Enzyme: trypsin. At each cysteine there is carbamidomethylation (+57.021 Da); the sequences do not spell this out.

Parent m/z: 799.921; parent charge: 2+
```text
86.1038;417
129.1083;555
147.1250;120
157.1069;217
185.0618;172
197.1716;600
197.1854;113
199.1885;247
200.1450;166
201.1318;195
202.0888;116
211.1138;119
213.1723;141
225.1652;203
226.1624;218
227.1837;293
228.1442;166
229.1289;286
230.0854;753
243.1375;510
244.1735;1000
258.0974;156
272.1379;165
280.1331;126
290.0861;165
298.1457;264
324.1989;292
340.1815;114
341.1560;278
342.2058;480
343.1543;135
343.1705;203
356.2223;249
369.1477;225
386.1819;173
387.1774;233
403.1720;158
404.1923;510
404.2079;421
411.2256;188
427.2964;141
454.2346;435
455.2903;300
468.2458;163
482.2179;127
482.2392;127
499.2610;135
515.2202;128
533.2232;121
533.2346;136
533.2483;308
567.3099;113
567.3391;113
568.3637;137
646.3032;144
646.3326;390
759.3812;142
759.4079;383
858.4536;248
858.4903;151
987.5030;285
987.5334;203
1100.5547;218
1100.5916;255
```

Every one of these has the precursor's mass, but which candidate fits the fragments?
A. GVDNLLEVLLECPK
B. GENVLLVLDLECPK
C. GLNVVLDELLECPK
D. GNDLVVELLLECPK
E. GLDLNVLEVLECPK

A

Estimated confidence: 0.99
Identified fragments: 244.1735 [y2 +PK], 404.1923 [y3 +C], 533.2346 [y4 +E], 646.3326 [y5 +L], 759.4079 [y6 +L], 858.4903 [y7 +V], 987.5030 [y8 +E], 1100.5916 [y9 +L], 386.1819 [b4], 499.2610 [b5 +L], 387.1774 [y3-17], 515.2202 [y4-18], 369.1477 [b4-17], 482.2179 [b5-17], 129.1083 [a2], 324.1989 [int. LEV-18], 342.2058 [int. LEV], 356.2223 [int. LLE], 403.1720 [int. LEC], 455.2903 [int. LLEV]